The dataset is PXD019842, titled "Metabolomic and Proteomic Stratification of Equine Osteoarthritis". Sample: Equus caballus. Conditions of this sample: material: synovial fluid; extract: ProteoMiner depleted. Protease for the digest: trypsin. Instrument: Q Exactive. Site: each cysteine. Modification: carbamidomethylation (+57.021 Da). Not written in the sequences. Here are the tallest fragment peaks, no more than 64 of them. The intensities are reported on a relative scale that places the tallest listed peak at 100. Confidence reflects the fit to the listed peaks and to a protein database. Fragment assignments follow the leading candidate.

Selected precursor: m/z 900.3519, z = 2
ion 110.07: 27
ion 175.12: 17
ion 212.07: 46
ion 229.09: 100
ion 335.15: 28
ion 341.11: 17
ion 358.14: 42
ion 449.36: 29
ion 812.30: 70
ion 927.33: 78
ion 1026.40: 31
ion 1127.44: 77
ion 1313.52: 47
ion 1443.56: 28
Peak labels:
y(1) +R 175.12
y(2) +C 335.15
y(6) 812.30
y(7) +D 927.33
y(8) +V 1026.40
y(9) +T 1127.44
y(10) +W 1313.52
b(2) +NN 229.09
b(3) +E 358.14
b(2)-NH3 212.07
b(3)-NH3 341.11
Top candidate: NNEEWTVDSCTECR - very high, 99%
PTMs: only the fixed ones | Theoretical neutral mass: 1798.6887 Da | Precursor mass error: +0.3 ppm | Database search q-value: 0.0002 | Neutral mass: 1798.689 Da